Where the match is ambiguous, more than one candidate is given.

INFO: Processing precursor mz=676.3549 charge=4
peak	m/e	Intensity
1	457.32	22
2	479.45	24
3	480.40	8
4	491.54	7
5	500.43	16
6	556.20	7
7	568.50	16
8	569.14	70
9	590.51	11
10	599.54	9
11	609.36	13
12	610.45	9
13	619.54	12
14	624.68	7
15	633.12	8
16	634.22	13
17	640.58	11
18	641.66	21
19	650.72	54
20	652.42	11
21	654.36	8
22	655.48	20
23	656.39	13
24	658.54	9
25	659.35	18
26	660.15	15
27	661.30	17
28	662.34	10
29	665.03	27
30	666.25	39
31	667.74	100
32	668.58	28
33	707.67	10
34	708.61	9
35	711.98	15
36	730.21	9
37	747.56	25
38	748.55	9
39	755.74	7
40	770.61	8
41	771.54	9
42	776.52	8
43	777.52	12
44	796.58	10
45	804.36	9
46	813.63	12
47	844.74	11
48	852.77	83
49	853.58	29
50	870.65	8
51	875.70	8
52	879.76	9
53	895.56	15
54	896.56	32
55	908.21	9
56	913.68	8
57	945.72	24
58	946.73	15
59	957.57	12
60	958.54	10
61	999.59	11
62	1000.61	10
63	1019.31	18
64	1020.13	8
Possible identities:
* K(+43.01)KGPLVFGEPIAASLGTDGTHYWSK [tentative]
* (+43.01)-KKGPLVFGEPIAASLGTDGTHYWSK [speculative]
* KK(+43.01)GPLVFGEPIAASLGTDGTHYWSK [speculative]
Measured neutral mass: 2701.390 Da
Fragment matches (best match):
- b(9) 2+, 500.43
- b(6), 666.25
- y(13) 2+, 711.98
- y(14) 2+, 747.56
- b(15) 2+, 776.52
- b(7), 813.63
- y(16) 2+, 852.77
- b(8), 870.65
- y(18) 2+, 945.72
- b(9), 999.59
- y(19) 2+, 1019.31

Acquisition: The sample comes from Mus musculus. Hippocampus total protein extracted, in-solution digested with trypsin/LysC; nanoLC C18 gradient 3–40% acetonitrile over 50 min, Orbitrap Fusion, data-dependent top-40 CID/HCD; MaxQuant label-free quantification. The proteins were cleaved with trypsin. MS/MS on Orbitrap Fusion ETD, fragmentation by CID. Low-resolution MS/MS; allow 0.5 m/z on fragment masses.